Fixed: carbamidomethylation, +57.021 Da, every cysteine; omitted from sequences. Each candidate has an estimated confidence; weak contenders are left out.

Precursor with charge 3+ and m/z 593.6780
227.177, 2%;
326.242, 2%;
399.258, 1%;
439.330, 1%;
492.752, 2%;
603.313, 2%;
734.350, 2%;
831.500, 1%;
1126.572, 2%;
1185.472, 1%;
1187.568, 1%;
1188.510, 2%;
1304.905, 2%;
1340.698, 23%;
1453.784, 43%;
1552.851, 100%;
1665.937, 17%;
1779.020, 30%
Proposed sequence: LLVLK(hib)AAHLMDVAGNK (high)
Mods: hydroxyisobutyrylation on K5
Chemical formula: C80H139N21O22S
Precursor error: -0.1 ppm
Explained intensity: 96%
Backbone bonds with an ion: 8 of 15
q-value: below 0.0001
Precursor neutral mass: 1778.012 Da
Assignments:
1552.85,y14
1453.78,y13
1779.02,p
1340.70,y12
1665.94,y15
227.18,b2
734.35,y7
1126.57,y11
603.31,y6
326.24,b3
492.75,y9 2+
399.26,internal-LK(hib)A
439.33,b4

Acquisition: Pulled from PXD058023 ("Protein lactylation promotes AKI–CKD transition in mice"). The specimen is from Mus musculus. Conditions of this sample: material: kidney. The digest was prepared with trypsin. Mass spectrometer: timsTOF Pro. Multiply charged fragments may be listed at their singly charged m/z, since the data were charge-deconvoluted.